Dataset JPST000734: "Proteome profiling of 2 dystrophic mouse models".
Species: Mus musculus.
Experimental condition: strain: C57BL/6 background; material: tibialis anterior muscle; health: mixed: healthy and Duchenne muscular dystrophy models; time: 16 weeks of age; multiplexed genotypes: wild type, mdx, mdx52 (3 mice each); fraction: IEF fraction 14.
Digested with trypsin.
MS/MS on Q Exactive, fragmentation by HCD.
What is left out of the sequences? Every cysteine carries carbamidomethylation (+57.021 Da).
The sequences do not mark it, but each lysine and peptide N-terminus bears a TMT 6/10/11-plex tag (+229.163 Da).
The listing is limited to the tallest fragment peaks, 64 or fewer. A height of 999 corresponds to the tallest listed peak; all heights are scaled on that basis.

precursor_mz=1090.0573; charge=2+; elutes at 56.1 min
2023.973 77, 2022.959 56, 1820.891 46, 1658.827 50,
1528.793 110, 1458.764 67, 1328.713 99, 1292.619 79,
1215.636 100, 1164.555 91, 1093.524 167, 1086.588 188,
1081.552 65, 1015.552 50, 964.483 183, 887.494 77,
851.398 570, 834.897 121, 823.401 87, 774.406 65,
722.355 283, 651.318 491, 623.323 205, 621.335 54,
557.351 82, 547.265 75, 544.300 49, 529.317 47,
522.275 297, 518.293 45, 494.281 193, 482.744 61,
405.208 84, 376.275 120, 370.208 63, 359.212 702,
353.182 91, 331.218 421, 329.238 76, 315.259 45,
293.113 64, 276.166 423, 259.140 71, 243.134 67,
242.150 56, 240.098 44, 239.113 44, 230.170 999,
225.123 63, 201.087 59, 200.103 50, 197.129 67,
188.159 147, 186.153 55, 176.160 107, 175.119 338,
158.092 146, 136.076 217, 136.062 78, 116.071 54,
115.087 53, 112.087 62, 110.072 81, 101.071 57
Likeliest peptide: EYEAELEAQLQQIETR (0.99)
Modifications: only the fixed ones
Molecular formula: C91[13C]4H152N23[15N]O34
Precursor error: -0.3 ppm
Intensity explained: 81%
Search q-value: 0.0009
From protein: Nuclear distribution protein nudE homolog 1 (Nde1, Q9CZA6)
Residues: 45-60
Measured neutral mass: 2178.100 Da
Stretches of unproven order: none
Matched peaks:
- imm. Q, 101.071
- imm. R-NH3, 112.087
- imm. Y, 136.076
- y_1-NH3, 158.092
- y_1, 175.119
- int. AQ, 200.103
- int. EA, 201.087
- int. EL-H2O, 225.123
- tag ion, 230.170
- int. QL, 242.150
- int. EL, 243.134
- y_2-NH3, 259.140
- y_2, 276.166
- int. YE, 293.113
- a_1, 331.218
- b_1, 359.212
- int. QLQ, 370.208
- y_3, 405.208
- a_2, 494.281
- y_4, 518.293
- b_2, 522.275
- a_3, 623.323
- b_3, 651.318
- b_4, 722.355
- y_6, 774.406
- a_5, 823.401
- b_5, 851.398
- y_7, 887.494
- b_6, 964.483
- y_8, 1015.552
- precursor-NH3(2+), 1081.552
- y_9, 1086.588
- b_7, 1093.524
- b_8, 1164.555
- y_10, 1215.636
- b_9, 1292.619
- y_11, 1328.713
- y_13, 1528.793
- y_15, 1820.891